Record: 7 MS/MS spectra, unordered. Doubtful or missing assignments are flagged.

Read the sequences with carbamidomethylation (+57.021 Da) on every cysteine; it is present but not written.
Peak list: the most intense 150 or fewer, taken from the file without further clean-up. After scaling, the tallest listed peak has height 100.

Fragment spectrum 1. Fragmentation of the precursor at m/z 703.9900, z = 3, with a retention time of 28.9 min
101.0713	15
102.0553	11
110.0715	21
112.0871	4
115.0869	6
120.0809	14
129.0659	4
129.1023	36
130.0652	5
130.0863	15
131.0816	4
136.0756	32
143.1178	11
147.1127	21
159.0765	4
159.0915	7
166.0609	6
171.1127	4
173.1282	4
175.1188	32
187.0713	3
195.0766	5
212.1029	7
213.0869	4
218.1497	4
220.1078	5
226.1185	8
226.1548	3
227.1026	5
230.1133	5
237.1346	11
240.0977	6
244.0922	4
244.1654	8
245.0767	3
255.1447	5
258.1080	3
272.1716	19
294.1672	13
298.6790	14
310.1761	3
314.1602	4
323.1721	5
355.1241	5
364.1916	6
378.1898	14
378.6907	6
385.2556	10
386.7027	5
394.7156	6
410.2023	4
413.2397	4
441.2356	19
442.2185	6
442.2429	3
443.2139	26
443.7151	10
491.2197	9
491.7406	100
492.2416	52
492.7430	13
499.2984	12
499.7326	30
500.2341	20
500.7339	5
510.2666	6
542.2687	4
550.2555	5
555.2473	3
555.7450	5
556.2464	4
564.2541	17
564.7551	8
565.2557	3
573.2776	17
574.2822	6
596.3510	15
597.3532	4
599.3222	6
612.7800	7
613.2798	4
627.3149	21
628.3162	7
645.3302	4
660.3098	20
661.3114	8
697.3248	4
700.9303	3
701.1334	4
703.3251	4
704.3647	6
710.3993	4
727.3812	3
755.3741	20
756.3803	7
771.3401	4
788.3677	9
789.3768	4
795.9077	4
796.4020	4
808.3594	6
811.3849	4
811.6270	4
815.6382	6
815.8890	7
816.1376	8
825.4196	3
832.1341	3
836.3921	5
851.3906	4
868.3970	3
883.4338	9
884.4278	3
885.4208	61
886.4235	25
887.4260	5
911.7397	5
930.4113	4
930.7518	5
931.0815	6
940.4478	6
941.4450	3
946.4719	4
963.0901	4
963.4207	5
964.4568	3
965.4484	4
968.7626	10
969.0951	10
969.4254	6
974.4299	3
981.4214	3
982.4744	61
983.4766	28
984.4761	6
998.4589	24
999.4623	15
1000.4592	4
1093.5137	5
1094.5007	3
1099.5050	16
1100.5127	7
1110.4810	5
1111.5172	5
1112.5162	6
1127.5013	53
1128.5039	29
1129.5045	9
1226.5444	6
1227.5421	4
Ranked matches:
1. RHFWQQDEPPQSPWDR isolated at M+1 (90%)
Intensity explained: 67%
Species: Homo sapiens
Residues whose order the peaks leave open: R1-H2, P13-D15
Peak identities: 491.7406 = y8++ | 982.4744 = y8 | 885.4208 = y7 | 1127.5013 = b8 | 492.2416 = y8++ isotope | 175.1188 = y1 | 499.7326 = b7++ | 1128.5039 = b8 isotope | 983.4766 = y8 isotope | 443.2139 = y7++ | 886.4235 = y7 isotope | 998.4589 = b7 | 110.0715 = Imm-H | 627.3149 = b4 | 660.3098 = y5 | 755.3741 = b5 | 500.2341 = b7++ isotope | 441.2356 = b3 | 564.2541 = b8++ | 573.2776 = y4 | 1099.5050 = a8 | 101.0713 = Imm-Q | 999.4623 = b7 isotope | 378.1898 = b5++ | 120.0809 = Imm-F | 294.1672 = b2 | 492.7430 = y8++ 2nd isotope | 102.0553 = Imm-E | 443.7151 = y7++ isotope | 1129.5045 = b8 2nd isotope | 883.4338 = b6 | 491.2197 = b7-NH3++ | 788.3677 = y6 | 661.3114 = y5 isotope | 226.1185 = internal PQ | 564.7551 = b8++ isotope | 756.3803 = b5 isotope | 159.0915 = Imm-W | 1100.5127 = a8 isotope | 628.3162 = b4 isotope | 612.7800 = b9++ | 442.2185 = b6++ | 378.6907 = b5++ isotope | 1226.5444 = y10 | 984.4761 = y8 2nd isotope | 574.2822 = y4 isotope | 1112.5162 = y9 isotope | 599.3222 = a4 | 555.7450 = b8-NH3++ | 1111.5172 = y9 | 323.1721 = internal PPQ | 1110.4810 = b8-NH3 | 500.7339 = b7++ 2nd isotope | 1093.5137 = y9-H2O | 227.1026 = internal EP | 887.4260 = y7 2nd isotope | 112.0871 = Imm-R-NH3 | 613.2798 = b9++ isotope | 556.2464 = b8-NH3++ isotope | 789.3768 = y6 isotope | 771.3401 = y6-NH3 | 410.2023 = internal PPQS | 314.1602 = b4++ | 244.0922 = internal QD | 413.2397 = a3 | 1227.5421 = y10 isotope | 1000.4592 = b7 2nd isotope | 965.4484 = y8-NH3 | 727.3812 = a5 | 964.4568 = y8-H2O | 555.2473 = b8-H2O++ | 565.2557 = b8++ 2nd isotope | 245.0767 = internal DE | 442.2429 = b3 isotope | 868.3970 = y7-NH3

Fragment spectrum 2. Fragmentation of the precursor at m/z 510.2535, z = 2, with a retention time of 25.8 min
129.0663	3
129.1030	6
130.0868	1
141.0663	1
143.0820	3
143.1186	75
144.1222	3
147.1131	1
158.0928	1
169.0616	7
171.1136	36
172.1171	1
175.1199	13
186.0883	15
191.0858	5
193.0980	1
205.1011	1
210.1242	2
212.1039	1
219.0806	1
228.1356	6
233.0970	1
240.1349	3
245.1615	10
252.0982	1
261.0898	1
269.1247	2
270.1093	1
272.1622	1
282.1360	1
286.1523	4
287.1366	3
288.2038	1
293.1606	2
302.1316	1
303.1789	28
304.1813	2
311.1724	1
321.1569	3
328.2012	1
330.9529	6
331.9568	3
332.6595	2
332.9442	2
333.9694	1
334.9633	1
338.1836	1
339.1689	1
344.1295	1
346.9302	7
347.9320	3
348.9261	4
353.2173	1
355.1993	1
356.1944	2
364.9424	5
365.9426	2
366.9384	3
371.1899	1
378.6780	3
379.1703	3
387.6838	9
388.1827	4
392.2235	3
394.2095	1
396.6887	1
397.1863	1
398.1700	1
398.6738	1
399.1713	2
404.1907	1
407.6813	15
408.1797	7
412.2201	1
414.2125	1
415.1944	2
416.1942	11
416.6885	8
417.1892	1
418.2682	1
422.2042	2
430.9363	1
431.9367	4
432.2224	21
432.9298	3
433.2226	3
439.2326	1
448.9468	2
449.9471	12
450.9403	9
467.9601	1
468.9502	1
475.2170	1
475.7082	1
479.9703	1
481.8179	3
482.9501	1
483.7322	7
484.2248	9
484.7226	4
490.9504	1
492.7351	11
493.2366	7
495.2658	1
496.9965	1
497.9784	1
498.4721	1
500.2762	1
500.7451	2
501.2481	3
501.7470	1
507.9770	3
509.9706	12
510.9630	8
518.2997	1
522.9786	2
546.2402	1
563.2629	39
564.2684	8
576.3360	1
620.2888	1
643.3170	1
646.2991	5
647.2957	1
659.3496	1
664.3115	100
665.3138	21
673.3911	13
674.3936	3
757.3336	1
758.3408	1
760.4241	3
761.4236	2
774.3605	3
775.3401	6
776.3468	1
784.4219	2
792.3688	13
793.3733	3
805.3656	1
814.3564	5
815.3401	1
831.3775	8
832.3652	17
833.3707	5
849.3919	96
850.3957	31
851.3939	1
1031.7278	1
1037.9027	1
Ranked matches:
1. GLGQTMEQR (99%)
Intensity explained: 69%
Species: Homo sapiens
Residues whose order the peaks leave open: G1-L2
Peak identities: 664.3115 = y5 | 849.3919 = y7 | 143.1186 = a2 | 563.2629 = y4 | 171.1136 = b2 | 850.3957 = y7 isotope | 303.1789 = y2 | 665.3138 = y5 isotope | 432.2224 = y3 | 832.3652 = y7-NH3 | 186.0883 = internal GQ | 175.1199 = y1 | 792.3688 = y6 | 416.1942 = y7-H2O++ | 387.6838 = y6-H2O++ | 416.6885 = y7-NH3++ | 831.3775 = y7-H2O | 564.2684 = y4 isotope | 228.1356 = b3 | 775.3401 = y6-NH3 | 833.3707 = y7-NH3 isotope | 646.2991 = y5-H2O | 388.1827 = y6-H2O++ isotope | 286.1523 = y2-NH3 | 287.1366 = internal GQT | 144.1222 = a2 isotope | 793.3733 = y6 isotope | 433.2226 = y3 isotope | 774.3605 = y6-H2O | 501.2481 = precursor-H2O++ | 304.1813 = y2 isotope | 269.1247 = internal GQT-H2O | 415.1944 = y3-NH3 | 356.1944 = b4 | 210.1242 = b3-H2O | 332.6595 = y5++ | 338.1836 = b4-H2O | 417.1892 = y7-NH3++ isotope | 414.2125 = y3-H2O | 396.6887 = y6++ | 282.1360 = y4++ | 158.0928 = y1-NH3 | 397.1863 = y6++ isotope | 501.7470 = precursor-H2O++ isotope | 776.3468 = y6-NH3 isotope | 205.1011 = internal TM-CO | 851.3939 = y7 2nd isotope | 172.1171 = b2 isotope | 339.1689 = b4-NH3 | 546.2402 = y4-NH3 | 261.0898 = internal ME | 439.2326 = b5-H2O | 233.0970 = internal TM | 328.2012 = a4

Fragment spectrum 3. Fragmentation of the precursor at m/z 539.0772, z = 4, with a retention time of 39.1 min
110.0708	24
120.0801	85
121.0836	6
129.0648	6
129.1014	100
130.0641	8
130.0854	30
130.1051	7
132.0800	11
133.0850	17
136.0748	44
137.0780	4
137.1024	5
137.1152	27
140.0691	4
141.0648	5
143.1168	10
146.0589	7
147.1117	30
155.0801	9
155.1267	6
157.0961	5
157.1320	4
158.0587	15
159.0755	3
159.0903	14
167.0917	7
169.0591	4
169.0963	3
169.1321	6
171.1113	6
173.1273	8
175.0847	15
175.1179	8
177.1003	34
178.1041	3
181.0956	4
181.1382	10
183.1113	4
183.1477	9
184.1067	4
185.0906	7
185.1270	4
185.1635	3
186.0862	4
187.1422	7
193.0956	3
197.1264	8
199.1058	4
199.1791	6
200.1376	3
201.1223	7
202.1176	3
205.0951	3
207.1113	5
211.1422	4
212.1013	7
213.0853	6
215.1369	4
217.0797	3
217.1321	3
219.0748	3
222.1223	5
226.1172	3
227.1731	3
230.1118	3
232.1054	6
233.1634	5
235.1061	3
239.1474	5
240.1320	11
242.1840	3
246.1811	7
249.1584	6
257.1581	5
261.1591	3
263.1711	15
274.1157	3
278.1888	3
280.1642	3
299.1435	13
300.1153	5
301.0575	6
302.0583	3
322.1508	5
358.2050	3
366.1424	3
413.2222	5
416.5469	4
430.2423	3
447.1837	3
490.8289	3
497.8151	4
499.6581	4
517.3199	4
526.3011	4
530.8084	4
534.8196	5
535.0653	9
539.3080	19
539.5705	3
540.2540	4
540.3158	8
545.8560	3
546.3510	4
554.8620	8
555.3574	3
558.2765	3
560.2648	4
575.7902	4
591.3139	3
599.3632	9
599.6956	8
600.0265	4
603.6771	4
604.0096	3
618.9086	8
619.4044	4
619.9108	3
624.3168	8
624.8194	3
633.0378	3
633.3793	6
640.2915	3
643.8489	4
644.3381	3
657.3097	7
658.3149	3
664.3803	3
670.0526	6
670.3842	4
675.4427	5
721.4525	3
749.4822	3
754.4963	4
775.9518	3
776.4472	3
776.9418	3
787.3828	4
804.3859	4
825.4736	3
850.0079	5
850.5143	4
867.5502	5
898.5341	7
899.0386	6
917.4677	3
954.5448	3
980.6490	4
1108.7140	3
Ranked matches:
1. KQTPSDFLKQIIGRPVVVK (99%)
Intensity explained: 40%
Species: Homo sapiens
Residues whose order the peaks leave open: K1-Q2, S5-D6, R14-V16
Peak identities: 129.1014 = y1-H2O | 120.0801 = b2-H2O++ | 130.0854 = y1-NH3 | 147.1117 = y1 | 240.1320 = b2-NH3 | 599.3632 = y16+++ | 535.0653 = precursor-NH3++++ isotope | 599.6956 = y16+++ isotope | 618.9086 = y11++ | 554.8620 = y10++ | 173.1273 = y3++ | 246.1811 = y2 | 130.1051 = y1-H2O isotope | 657.3097 = b6 | 898.5341 = y16++ | 899.0386 = y16++ isotope | 534.8196 = precursor-NH3++++ | 239.1474 = b2-H2O | 233.1634 = y6+++ | 850.0079 = y15++ | 675.4427 = y12++ | 300.1153 = internal PSD | 257.1581 = b2 | 980.6490 = y9 | 499.6581 = y13+++ | 619.4044 = y11++ isotope | 546.3510 = y10-NH3++ | 600.0265 = y16+++ 2nd isotope | 603.6771 = b16+++ | 643.8489 = b11++ | 754.4963 = y7 | 804.3859 = b7 | 850.5143 = y15++ isotope | 560.2648 = internal PSDFL | 358.2050 = b3 | 917.4677 = b8 | 604.0096 = b16+++ isotope | 1108.7140 = y10 | 490.8289 = y9++ | 640.2915 = b6-NH3 | 633.0378 = y17+++ | 954.5448 = b17++ | 658.3149 = b6 isotope | 447.1837 = internal PSDF | 619.9108 = y11++ 2nd isotope

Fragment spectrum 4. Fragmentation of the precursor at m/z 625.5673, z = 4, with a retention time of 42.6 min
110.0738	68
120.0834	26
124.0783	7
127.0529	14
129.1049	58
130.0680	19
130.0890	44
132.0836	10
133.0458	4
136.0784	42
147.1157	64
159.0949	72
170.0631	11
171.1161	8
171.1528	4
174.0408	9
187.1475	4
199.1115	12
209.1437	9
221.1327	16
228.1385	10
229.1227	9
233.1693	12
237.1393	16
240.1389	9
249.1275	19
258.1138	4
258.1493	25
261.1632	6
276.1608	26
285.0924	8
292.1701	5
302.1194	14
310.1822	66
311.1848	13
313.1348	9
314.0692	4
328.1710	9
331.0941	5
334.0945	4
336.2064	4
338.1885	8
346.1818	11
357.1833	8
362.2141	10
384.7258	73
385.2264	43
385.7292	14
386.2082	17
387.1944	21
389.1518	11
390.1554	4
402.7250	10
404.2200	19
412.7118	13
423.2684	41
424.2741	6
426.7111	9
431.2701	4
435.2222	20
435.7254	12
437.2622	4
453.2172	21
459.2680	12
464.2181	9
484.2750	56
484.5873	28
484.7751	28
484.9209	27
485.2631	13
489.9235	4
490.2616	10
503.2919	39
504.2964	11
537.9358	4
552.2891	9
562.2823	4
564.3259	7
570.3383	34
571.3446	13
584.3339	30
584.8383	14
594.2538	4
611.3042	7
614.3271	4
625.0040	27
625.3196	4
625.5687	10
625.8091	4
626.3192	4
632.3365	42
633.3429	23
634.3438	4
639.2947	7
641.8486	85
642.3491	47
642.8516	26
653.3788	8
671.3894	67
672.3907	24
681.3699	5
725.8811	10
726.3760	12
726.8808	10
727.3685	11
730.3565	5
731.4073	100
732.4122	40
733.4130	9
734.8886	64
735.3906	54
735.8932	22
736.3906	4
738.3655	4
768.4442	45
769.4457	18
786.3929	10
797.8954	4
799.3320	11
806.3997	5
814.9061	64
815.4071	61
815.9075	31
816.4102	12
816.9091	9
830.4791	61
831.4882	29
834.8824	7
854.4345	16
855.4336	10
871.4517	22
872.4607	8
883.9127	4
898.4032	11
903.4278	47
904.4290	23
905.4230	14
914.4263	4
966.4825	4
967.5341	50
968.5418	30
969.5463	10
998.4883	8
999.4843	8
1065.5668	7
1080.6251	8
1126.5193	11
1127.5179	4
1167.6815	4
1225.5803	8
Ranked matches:
1. GDGSKKIKGCWDSIHVVEVQEK (90%)
Intensity explained: 55%
Species: Homo sapiens
Residues whose order the peaks leave open: G1-G9
Peak identities: 731.4073 = y6 | 641.8486 = y11++ | 159.0949 = Imm-W | 110.0738 = Imm-H | 734.8886 = y12++ | 147.1157 = y1 | 814.9061 = y13++ | 815.4071 = y13++ isotope | 830.4791 = y7 | 129.1049 = y1-H2O | 484.2750 = y8++ | 735.3906 = y12++ isotope | 967.5341 = y8 | 642.3491 = y11++ isotope | 130.0890 = y1-NH3 | 632.3365 = y5 | 732.4122 = y6 isotope | 503.2919 = y4 | 815.9075 = y13++ 2nd isotope | 584.3339 = y10++ | 968.5418 = y8 isotope | 831.4882 = y7 isotope | 484.7751 = y8++ isotope | 642.8516 = y11++ 2nd isotope | 276.1608 = y2 | 258.1493 = y2-H2O | 633.3429 = y5 isotope | 735.8932 = y12++ 2nd isotope | 453.2172 = internal DSIH | 387.1944 = y3-NH3 | 130.0680 = y2-NH3++ | 404.2200 = y3 | 386.2082 = y3-H2O | 584.8383 = y10++ isotope | 816.4102 = y13++ 3rd isotope | 726.3760 = y12-NH3++ | 389.1518 = internal WDS | 504.2964 = y4 isotope | 725.8811 = y12-H2O++ | 969.5463 = y8 2nd isotope | 726.8808 = y12-NH3++ isotope | 490.2616 = y12+++ | 733.4130 = y6 2nd isotope | 357.1833 = internal EVQ | 338.1885 = internal SIH | 1080.6251 = y9 | 806.3997 = y13-NH3++ | 736.3906 = y12++ 3rd isotope | 390.1554 = internal WDS isotope | 336.2064 = internal HVV | 437.2622 = internal SIHV | 614.3271 = y5-H2O | 634.3438 = y5 2nd isotope | 133.0458 = Imm-C(cam)

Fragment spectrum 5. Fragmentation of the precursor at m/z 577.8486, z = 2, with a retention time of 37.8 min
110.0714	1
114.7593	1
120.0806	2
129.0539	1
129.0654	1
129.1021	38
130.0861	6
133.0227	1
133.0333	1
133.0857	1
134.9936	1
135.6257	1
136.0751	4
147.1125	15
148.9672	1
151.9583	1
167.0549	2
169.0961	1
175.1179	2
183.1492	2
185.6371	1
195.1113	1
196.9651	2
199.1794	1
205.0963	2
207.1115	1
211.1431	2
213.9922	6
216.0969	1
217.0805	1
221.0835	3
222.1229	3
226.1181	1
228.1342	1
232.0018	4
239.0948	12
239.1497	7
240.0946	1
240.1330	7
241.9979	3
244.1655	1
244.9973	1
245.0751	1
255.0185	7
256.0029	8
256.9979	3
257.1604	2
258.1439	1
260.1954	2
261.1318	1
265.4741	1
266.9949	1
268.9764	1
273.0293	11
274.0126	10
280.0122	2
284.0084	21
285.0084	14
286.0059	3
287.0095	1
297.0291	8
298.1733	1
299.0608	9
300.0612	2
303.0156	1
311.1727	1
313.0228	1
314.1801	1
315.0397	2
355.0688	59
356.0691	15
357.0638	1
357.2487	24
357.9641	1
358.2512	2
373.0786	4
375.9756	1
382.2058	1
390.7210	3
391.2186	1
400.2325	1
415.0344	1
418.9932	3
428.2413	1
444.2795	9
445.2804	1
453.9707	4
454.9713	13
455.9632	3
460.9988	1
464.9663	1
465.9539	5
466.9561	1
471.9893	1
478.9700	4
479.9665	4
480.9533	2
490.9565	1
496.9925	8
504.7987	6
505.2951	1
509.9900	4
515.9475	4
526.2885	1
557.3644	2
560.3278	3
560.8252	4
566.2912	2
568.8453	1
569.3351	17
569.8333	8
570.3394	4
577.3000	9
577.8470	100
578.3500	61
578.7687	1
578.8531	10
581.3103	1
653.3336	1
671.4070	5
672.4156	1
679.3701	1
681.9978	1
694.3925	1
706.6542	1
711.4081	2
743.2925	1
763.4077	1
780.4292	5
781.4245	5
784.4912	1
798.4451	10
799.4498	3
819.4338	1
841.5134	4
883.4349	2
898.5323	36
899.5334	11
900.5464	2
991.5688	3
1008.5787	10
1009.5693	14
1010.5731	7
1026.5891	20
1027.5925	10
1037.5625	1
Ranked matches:
1. KQGGLNLSPLK (99%)
Intensity explained: 56%
Species: Homo sapiens
Residues whose order the peaks leave open: none
Peak identities: 577.8470 = precursor++ | 578.3500 = precursor++ isotope | 129.1021 = y1-H2O | 898.5323 = y9 | 357.2487 = y3 | 1026.5891 = y10 | 569.3351 = precursor-NH3++ | 147.1125 = y1 | 1009.5693 = y10-NH3 | 899.5334 = y9 isotope | 1008.5787 = b10 | 798.4451 = b8 | 1027.5925 = y10 isotope | 578.8531 = precursor++ 2nd isotope | 444.2795 = y4 | 569.8333 = precursor-NH3++ isotope | 239.1497 = b2-H2O | 1010.5731 = y10-NH3 isotope | 240.1330 = b2-NH3 | 130.0861 = y1-NH3 | 504.7987 = b10++ | 780.4292 = b8-H2O | 671.4070 = y6 | 570.3394 = precursor-NH3++ 2nd isotope | 841.5134 = y8 | 390.7210 = b8-H2O++ | 799.4498 = b8 isotope | 260.1954 = y2 | 358.2512 = y3 isotope | 711.4081 = b7 | 257.1604 = b2 | 557.3644 = y5 | 784.4912 = y7 | 694.3925 = b7-NH3 | 391.2186 = b8-H2O++ isotope | 672.4156 = y6 isotope | 568.8453 = precursor-H2O++ | 445.2804 = y4 isotope | 314.1801 = b3 | 228.1342 = internal GGL | 298.1733 = internal LSP

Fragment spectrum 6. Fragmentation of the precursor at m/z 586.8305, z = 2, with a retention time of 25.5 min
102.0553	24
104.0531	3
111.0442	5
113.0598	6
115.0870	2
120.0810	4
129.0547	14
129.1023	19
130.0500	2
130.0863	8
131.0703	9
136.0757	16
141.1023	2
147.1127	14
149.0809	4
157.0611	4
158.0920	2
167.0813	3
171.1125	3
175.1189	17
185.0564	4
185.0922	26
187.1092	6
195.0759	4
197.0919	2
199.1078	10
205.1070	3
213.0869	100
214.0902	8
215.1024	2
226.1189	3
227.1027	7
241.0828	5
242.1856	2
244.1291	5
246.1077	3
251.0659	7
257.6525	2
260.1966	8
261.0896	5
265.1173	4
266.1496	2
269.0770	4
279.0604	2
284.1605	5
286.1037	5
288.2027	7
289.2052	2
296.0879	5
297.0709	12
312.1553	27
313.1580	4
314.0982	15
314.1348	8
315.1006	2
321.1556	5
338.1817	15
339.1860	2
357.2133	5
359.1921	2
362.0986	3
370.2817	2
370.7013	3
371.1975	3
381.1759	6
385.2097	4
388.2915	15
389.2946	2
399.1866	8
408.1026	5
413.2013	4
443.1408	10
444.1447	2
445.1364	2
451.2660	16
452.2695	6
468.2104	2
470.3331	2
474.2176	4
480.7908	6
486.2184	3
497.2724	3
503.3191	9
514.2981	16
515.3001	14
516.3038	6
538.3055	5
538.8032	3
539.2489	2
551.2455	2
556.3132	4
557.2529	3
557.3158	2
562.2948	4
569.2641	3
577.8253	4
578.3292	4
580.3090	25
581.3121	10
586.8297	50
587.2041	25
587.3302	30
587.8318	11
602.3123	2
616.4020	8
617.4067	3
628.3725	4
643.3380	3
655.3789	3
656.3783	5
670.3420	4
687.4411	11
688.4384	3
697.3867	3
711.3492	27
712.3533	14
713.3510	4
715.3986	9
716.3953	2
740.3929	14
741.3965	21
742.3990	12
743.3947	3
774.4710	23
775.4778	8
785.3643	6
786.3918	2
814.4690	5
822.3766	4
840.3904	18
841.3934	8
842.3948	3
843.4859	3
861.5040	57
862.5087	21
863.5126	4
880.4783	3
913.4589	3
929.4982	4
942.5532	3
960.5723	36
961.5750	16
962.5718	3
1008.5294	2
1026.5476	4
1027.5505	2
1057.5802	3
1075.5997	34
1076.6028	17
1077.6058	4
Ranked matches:
1. PDVSSALDKLK (99%)
Intensity explained: 53%
Species: Homo sapiens
Residues whose order the peaks leave open: none
Peak identities: 213.0869 = b2 | 861.5040 = y8 | 586.8297 = precursor++ | 960.5723 = y9 | 1075.5997 = y10 | 587.3302 = precursor++ isotope | 312.1553 = b3 | 185.0922 = a2 | 774.4710 = y7 | 862.5087 = y8 isotope | 129.1023 = y1-H2O | 1076.6028 = y10 isotope | 961.5750 = y9 isotope | 388.2915 = y3 | 147.1127 = y1 | 587.8318 = precursor++ 2nd isotope | 687.4411 = y6 | 503.3191 = y4 | 260.1966 = y2 | 214.0902 = b2 isotope | 399.1866 = b4 | 616.4020 = y5 | 775.4778 = y7 isotope | 130.0863 = y1-NH3 | 187.1092 = internal VS | 381.1759 = b4-H2O | 785.3643 = b8 | 480.7908 = y9++ | 284.1605 = a3 | 357.2133 = internal LDK | 244.1291 = internal DK | 538.3055 = y10++ | 863.5126 = y8 2nd isotope | 1026.5476 = b10 | 577.8253 = precursor-H2O++ | 313.1580 = b3 isotope | 1077.6058 = y10 2nd isotope | 195.0759 = b2-H2O | 670.3420 = b7 | 578.3292 = precursor-H2O++ isotope | 688.4384 = y6 isotope | 617.4067 = y5 isotope | 246.1077 = internal SSA | 962.5718 = y9 2nd isotope | 557.2529 = b6 | 1057.5802 = y10-H2O | 913.4589 = b9 | 538.8032 = y10++ isotope | 843.4859 = y8-H2O | 486.2184 = b5 | 942.5532 = y9-H2O | 359.1921 = internal SSAL | 215.1024 = internal DV | 389.2946 = y3 isotope | 468.2104 = b5-H2O | 539.2489 = b6-H2O | 370.2817 = y3-H2O | 1027.5505 = b10 isotope | 242.1856 = y2-H2O | 1008.5294 = b10-H2O

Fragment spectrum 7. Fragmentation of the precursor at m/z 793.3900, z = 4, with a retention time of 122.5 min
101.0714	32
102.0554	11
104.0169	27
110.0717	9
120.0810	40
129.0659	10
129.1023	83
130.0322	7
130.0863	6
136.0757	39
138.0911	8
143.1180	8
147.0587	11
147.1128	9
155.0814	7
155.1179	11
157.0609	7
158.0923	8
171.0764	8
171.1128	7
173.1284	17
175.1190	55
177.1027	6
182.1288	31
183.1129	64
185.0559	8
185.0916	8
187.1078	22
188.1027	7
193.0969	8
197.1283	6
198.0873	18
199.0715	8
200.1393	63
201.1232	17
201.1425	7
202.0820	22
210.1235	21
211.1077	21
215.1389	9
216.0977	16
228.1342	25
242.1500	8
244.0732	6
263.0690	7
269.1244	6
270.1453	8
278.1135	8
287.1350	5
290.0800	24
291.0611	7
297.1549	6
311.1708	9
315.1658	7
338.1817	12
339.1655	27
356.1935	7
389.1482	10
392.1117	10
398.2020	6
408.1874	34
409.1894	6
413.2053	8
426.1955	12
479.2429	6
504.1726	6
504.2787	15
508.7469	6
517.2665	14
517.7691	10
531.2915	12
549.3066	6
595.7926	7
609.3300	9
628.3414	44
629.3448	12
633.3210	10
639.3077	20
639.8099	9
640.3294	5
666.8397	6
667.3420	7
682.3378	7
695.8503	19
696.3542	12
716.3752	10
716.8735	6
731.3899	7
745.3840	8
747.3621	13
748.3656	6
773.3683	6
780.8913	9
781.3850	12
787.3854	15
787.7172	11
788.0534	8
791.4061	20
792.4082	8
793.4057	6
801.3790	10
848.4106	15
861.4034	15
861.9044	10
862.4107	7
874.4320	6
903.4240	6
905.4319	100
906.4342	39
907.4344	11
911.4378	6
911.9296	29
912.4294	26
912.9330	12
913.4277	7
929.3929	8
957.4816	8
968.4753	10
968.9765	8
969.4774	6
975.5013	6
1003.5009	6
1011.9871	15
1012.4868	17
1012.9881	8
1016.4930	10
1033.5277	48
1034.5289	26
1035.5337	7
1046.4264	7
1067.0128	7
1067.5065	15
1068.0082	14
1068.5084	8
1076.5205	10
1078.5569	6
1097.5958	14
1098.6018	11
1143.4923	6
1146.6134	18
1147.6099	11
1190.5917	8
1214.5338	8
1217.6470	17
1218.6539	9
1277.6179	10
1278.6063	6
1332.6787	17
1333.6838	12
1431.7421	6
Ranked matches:
1. STEYRRQVQ[Deamidated]SLTCEVDALKGTNESLER (40%)
2. STEYRRQ[Deamidated]VQSLTCEVDALKGTNESLER (35%)
3. STEYRRQVQSLTCEVDALKGTNESLER isolated at M+1 (5%)
4. something unlisted (20%)
Species: Homo sapiens
Peak identities, taking the likeliest candidate: 905.4319 = y8 | 175.1190 = y1 | 1033.5277 = y9 | 136.0757 = Imm-Y | 906.4342 = y8 isotope | 101.0714 = Imm-Q | 1034.5289 = y9 isotope | 1146.6134 = y10 | 1332.6787 = y12 | 1217.6470 = y11 | 861.4034 = b14-H2O++ | 848.4106 = y7 | 504.2787 = y4 | 1067.5065 = y19-NH3++ | 517.2665 = y9++ | 1068.0082 = y19-NH3++ isotope | 747.3621 = y6 | 1333.6838 = y12 isotope | 102.0554 = Imm-E | 1147.6099 = y10 isotope | 907.4344 = y8 2nd isotope | 1016.4930 = y9-NH3 | 861.9044 = b14-H2O++ isotope | 716.3752 = y13++ | 389.1482 = internal CEV | 633.3210 = y5 | 517.7691 = y9++ isotope | 780.8913 = y14++ | 1218.6539 = y11 isotope | 609.3300 = y11++ | 171.0764 = b2-H2O | 1068.5084 = y19-NH3++ 2nd isotope | 158.0923 = y1-NH3 | 1067.0128 = y19-H2O++ | 862.4107 = b14-H2O++ 2nd isotope | 1035.5337 = y9 2nd isotope | 667.3420 = y12++ isotope | 666.8397 = y12++ | 504.1726 = internal CEVD | 716.8735 = y13++ isotope | 911.4378 = y16++ | 1431.7421 = y13 | 1003.5009 = b8-NH3 | 748.3656 = y6 isotope | 287.1350 = y2-NH3

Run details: The sample material stems from Homo sapiens. Fragmentation technique: HCD.